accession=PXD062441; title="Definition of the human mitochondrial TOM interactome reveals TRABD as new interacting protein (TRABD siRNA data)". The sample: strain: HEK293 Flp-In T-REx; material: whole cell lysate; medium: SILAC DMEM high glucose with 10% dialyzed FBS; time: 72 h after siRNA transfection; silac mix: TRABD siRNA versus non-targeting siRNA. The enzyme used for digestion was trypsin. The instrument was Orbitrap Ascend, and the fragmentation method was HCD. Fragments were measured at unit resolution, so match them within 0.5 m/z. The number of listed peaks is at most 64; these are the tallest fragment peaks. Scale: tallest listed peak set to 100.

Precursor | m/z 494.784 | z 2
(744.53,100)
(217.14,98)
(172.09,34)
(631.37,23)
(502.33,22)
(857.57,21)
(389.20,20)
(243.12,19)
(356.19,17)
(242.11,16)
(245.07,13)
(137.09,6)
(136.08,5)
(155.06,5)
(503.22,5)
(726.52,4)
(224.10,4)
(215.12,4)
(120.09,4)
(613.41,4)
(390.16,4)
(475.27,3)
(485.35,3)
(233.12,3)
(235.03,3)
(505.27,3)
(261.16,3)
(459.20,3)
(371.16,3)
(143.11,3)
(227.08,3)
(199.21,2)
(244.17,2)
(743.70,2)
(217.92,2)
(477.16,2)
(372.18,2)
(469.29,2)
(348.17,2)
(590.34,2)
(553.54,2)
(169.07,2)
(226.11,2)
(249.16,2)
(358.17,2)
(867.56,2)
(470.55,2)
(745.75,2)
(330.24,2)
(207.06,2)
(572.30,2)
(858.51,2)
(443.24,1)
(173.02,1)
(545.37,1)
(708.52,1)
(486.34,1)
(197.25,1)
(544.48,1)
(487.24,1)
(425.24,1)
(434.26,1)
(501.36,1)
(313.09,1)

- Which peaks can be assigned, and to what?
  120.09 imm(F), 137.09 y1-H2O, 155.06 y1, 217.14 a2, 224.10 y2-H2O, 227.08 b2-H2O, 242.11 y2, 243.12 y4-H2O++ or y4-NH3++, 245.07 b2, 371.16 y3-H2O, 389.20 y3, 390.16 y3 isotope, 469.29 b4-H2O, 485.35 y4-NH3, 486.34 y4-NH3 isotope, 502.33 y4, 503.22 y4 isotope, 613.41 y5-H2O, 631.37 y5, 726.52 y6-H2O, 744.53 y6, 857.57 y7, 858.51 y7 isotope

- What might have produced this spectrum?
  MILELFSK[Label:13C(6)15N(2)]
Confidence: firm